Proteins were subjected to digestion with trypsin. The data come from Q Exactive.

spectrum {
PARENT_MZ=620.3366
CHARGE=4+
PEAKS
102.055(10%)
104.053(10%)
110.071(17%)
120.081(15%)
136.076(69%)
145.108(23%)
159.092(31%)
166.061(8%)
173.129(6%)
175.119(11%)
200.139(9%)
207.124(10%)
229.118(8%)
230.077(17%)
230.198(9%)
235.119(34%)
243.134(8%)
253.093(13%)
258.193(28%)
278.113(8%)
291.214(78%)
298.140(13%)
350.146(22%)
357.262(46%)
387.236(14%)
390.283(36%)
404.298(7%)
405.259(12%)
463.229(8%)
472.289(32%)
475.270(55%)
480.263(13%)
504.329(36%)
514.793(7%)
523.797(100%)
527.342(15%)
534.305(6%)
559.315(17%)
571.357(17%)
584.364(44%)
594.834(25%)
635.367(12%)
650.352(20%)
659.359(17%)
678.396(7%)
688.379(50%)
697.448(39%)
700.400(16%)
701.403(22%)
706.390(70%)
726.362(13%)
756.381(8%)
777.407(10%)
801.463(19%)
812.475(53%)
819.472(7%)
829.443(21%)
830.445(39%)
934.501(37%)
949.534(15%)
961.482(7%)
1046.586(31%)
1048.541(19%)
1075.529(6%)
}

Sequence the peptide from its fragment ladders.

The 4+ precursor ion, m/z 620.3366, has neutral mass 2477.317 Da.

y series, reading in from the C-terminus, initial value water plus a proton (19.018):
y1 291.214: +272.196 = K(+144.10)
y2 390.283: +99.069 = V
y3 527.342: +137.059 = H
y4 584.364: +57.022 = G
y5 697.448: +113.084 = L/I
y6 812.475: +115.027 = D
y7 949.534: +137.059 = H
y8 1046.586: +97.052 = P
Remaining mass between the last y ion and MH+: 1431.74 = a stretch of undetermined residues

Reading the b ions from the N-terminus, with a proton (1.007) as the start:
b1 258.193: +257.186 = L/I with the terminal +144.10
b2 357.262: +99.069 = V
b3 504.329: +147.067 = F
b5 706.390: +202.061 = a gap consistent with A + M, or D + S
b6 819.472: +113.082 = L/I
b7 934.501: +115.029 = D
b8 1048.541: +114.040 = N

Given the precursor mass, the b ion at 1048.541 and the y ion at 1046.586 break bonds that are 384.20 apart: a stretch of undetermined residues

Result: (+144.10)-LVF<gap 202.061>LDN<gap 384.20>PHDLGHVK(+144.10), incomplete where a mass is shown. L stands for leucine or isoleucine, which have the same mass.

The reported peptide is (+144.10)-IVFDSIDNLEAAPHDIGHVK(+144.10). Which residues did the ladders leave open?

The gap of 202.061 is DS, calculated 202.059.
The gap of 384.20 is LEAA, calculated 384.201.
Whole peptide: calculated 2477.316 Da, measured 2477.317.

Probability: 0.99
Marked peaks: 291.214 (y1+), 390.283 (y2+), 527.342 (y3+), 584.364 (y4+), 697.448 (y5+), 812.475 (y6+), 949.534 (y7+), 475.270 (y7++), 1046.586 (y8+), 523.797 (y8++), 559.315 (y9++), 594.834 (y10++), 659.359 (y11++), 258.193 (b1+), 357.262 (b2+), 504.329 (b3+), 706.390 (b5+), 819.472 (b6+), 934.501 (b7+), 1048.541 (b8+), 514.793 (y8-H2O++), 650.352 (y11-H2O++), 688.379 (b5-H2O+), 801.463 (b6-H2O+), 230.198 (a1+), 678.396 (a5+), 207.124 (internal PH-CO), 229.118 (internal ID), 230.077 (internal DN), 235.119 (internal PH), 243.134 (internal LE), 253.093 (internal HD), 350.146 (internal PHD), 463.229 (internal PHDI), 102.055 (imm. E), 110.071 (imm. H), 120.081 (imm. F), 145.108 (tag ion)